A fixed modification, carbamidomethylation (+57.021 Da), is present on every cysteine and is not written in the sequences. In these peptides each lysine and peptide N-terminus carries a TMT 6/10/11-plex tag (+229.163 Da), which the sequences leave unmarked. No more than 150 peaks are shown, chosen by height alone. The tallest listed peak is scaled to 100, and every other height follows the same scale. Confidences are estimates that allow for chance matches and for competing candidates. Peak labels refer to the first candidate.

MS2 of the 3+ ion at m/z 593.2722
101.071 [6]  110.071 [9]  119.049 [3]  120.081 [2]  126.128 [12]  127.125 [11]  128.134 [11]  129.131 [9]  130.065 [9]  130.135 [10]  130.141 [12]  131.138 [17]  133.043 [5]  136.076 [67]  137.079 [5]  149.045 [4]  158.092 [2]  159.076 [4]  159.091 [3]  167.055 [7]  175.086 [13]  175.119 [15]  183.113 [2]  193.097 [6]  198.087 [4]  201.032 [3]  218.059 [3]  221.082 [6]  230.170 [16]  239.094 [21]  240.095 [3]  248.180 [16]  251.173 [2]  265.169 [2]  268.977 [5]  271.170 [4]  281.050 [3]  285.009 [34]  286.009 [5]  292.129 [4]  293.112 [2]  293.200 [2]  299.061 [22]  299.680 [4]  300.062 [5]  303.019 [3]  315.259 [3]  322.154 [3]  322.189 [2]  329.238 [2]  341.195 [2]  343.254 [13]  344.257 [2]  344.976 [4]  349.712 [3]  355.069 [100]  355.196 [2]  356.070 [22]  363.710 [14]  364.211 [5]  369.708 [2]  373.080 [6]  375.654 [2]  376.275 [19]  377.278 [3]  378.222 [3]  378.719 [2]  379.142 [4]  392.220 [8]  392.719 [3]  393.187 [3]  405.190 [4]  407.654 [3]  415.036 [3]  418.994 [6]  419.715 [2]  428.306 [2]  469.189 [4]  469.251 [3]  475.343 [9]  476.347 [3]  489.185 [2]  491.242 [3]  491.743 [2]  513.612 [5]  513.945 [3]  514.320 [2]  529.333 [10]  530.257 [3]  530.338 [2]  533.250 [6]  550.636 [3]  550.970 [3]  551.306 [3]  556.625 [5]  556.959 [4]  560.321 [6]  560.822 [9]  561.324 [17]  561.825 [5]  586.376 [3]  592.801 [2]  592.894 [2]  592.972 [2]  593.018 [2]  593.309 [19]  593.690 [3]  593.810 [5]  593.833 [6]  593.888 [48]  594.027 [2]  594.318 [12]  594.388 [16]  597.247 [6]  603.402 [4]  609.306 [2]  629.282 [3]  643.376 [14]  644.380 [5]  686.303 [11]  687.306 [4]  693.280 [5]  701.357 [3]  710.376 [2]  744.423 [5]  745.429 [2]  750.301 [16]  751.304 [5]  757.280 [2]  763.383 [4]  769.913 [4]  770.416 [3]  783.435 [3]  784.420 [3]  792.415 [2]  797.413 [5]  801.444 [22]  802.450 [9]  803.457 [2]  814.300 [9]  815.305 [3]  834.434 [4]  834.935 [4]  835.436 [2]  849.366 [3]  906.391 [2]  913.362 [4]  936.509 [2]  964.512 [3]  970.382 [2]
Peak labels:
Imm-Q: 101.071
tag reporter: 126.128
tag reporter: 127.125
tag reporter: 128.134
tag reporter: 129.131
tag reporter: 130.135
tag reporter: 130.141
tag reporter: 131.138
Imm-C(cam): 133.043
Imm-Y: 136.076
Imm-Y 13C: 137.079
y1-NH3: 158.092
Imm-W: 159.091
y1: 175.119
whole tag: 230.170
a1: 315.259
y2: 322.154
b1: 343.254
b1 13C: 344.257
y6-CH4SO^2: 375.654
y5^2: 379.142
y3-CH4SO: 405.190
y6^2: 407.654
y3: 469.189
y7^2: 489.185
b2: 529.333
b2 13C: 530.338
y4-CH4SO: 533.250
y4: 597.247
b3: 643.376
b3 13C: 644.380
y5-CH4SO: 693.280
b4: 744.423
b4 13C: 745.429
y6-CH4SO: 750.301
y6-CH4SO 13C: 751.304
y5: 757.280
b5-H2O: 783.435
b5-NH3: 784.420
b5: 801.444
b5 13C: 802.450
b5 13C2: 803.457
y6: 814.300
y6 13C: 815.305
y7-CH4SO: 913.362
a6: 936.509
b6: 964.512
y8-CH4SO: 970.382
Match: LWNTGYGCQM(ox)M(ox)R
Certainty: 99%
Runners-up: none
Mods: oxidation on M10 and oxidation on M11
Chemical formula: C72[13C]4H117N20[15N]O22S3
Precursor error: -0.1 ppm
Intensity explained: 35%
Cleavages seen: 11 of 11
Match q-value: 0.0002
Measured neutral mass: 1776.795 Da
Residues the ladder does not order: none

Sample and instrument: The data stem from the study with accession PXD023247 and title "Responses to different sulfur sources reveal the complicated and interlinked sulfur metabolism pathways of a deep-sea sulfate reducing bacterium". In terms of species, the sample is from Oceanidesulfovibrio marinus. Recorded for this sample: run type: fraction series; strain: CS1; material: cells. Digestion enzyme: trypsin. Fragment spectra were generated by HCD and measured on Q Exactive Plus.